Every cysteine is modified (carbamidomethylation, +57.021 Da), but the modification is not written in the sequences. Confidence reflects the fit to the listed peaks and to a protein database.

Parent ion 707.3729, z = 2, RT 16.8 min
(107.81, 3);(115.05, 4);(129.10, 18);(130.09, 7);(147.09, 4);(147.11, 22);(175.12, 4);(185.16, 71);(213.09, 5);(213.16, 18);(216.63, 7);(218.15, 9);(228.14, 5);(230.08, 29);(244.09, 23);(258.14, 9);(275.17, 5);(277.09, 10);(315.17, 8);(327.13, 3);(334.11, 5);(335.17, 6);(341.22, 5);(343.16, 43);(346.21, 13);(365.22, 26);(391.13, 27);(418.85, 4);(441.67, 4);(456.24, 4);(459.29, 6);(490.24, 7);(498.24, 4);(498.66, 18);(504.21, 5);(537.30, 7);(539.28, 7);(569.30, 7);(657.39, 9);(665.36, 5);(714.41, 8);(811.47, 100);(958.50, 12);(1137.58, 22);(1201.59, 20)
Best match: VIGGEM[+15.9949]PGPTLAQK (firm)
Chemical formula: C61H104N16O20S | Calculated monoisotopic mass: 1412.7334 Da | Precursor error: -1.5 ppm | Intensity explained: 68% | Bond coverage: 9 of 13 | From protein: 60S ribosomal protein L12 (H312_00308, A0A059F503) | Location: 21-34 | Order not shown by the fragments: V1-I2, G3-E5, P9-T10
Ion assignments:
m/z 115.05: internal-GG
m/z 129.10: y1-H2O
m/z 130.09: y1-NH3
m/z 147.11: y1
m/z 185.16: a2
m/z 213.16: b2
m/z 228.14: internal-IGG
m/z 244.09: internal-GGE
m/z 258.14: y2-NH3
m/z 275.17: y2
m/z 277.09: internal-EM[+15.9949]
m/z 334.11: internal-GEM[+15.9949]
m/z 346.21: y3
m/z 391.13: internal-GGEM[+15.9949]
m/z 456.24: b5
m/z 459.29: y4
m/z 537.30: internal-PGPTLA
m/z 539.28: b6-CH4SO
m/z 657.39: y6
m/z 714.41: y7
m/z 811.47: y8
m/z 958.50: y9
m/z 1137.58: y12-CH4SO
m/z 1201.59: y12

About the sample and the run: The sample was prepared from Anncaliia algerae. Sample details: material: purified polar tubes from germinated spores; extract: 2.5% SDS extract. Proteins were cut into peptides with trypsin. The spectra come from Q Exactive HF, and fragmentation was by HCD.